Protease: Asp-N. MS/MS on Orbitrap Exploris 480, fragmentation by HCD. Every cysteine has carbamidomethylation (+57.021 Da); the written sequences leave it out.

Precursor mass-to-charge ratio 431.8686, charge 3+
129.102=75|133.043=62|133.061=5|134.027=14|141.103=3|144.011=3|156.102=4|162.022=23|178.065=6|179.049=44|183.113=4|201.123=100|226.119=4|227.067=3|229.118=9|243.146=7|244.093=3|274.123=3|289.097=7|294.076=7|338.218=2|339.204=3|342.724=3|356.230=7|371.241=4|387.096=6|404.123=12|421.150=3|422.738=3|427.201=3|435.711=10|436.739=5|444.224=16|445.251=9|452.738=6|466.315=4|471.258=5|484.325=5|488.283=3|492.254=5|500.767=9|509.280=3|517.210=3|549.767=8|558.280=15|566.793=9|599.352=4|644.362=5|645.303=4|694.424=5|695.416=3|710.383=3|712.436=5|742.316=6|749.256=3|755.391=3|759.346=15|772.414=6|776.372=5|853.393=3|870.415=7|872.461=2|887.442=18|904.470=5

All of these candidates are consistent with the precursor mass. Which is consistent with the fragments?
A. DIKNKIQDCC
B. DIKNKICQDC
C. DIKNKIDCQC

Option B: DIKNKICQDC. Looking at matched b and y ions, we get 6 for A, 10 for B and 6 for C.

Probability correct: 0.99
Assignments:
a2: 201.123
imm C(cam): 133.043
y1: 179.049
b9 2+: 558.280
y3-H2O: 404.123
b2: 229.118
b8 2+: 500.767
b9-NH3 2+: 549.767
y2: 294.076
int. IKN: 356.230
int. IKNK: 484.325
b4: 471.258
b6-H2O: 694.424
b8-NH3 2+: 492.254
b6: 712.436
b7 2+: 436.739
b5: 599.352
int. KNK: 371.241
b6-NH3: 695.416
b3-H2O: 339.204
int. ICQD: 517.210
b7: 872.461